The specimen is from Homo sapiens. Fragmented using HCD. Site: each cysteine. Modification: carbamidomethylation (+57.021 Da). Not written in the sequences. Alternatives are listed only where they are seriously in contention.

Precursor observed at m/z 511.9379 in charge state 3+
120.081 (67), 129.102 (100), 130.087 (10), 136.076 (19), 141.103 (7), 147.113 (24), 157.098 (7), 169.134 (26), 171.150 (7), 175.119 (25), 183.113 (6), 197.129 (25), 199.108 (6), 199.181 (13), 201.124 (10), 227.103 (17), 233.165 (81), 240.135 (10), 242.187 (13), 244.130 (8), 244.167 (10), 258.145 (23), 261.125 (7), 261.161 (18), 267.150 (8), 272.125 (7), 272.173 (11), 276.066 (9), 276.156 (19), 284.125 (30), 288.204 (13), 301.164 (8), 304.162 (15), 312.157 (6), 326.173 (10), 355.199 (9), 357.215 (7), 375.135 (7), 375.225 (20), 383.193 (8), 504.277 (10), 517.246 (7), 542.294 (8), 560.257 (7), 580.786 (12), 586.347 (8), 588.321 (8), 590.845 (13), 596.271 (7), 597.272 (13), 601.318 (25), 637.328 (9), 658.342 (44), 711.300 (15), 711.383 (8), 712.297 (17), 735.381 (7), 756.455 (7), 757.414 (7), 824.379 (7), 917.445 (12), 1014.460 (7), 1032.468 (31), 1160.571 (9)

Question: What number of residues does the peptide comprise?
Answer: 13 residues.

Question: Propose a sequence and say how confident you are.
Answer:
- LFLKDCVGPEVEK, confident

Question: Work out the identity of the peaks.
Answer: 120.081 is F immonium; 129.102 is y1-H2O; 130.087 is y1-NH3; 147.113 is y1; 157.098 is int. VG; 199.108 is int. PE-CO; 227.103 is int. PE; 233.165 is a2; 242.187 is int. LK; 244.130 is int. KD; 258.145 is y2-H2O; 261.161 is b2; 276.066 is int. DC; 276.156 is y2; 284.125 is int. GPE; 301.164 is y5++; 326.173 is int. PEV; 357.215 is y3-H2O; 375.135 is int. DCV; 375.225 is y3; 383.193 is int. VGPE; 517.246 is int. LKDC; 580.786 is y10++; 601.318 is y5; 637.328 is y11++; 658.342 is y6; 757.414 is y7; 917.445 is y8; 1014.460 is y9-H2O; 1032.468 is y9; 1160.571 is y10

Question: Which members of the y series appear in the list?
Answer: y1, y2, y3, y5, y6, y7, y8, y9, y10 and y11.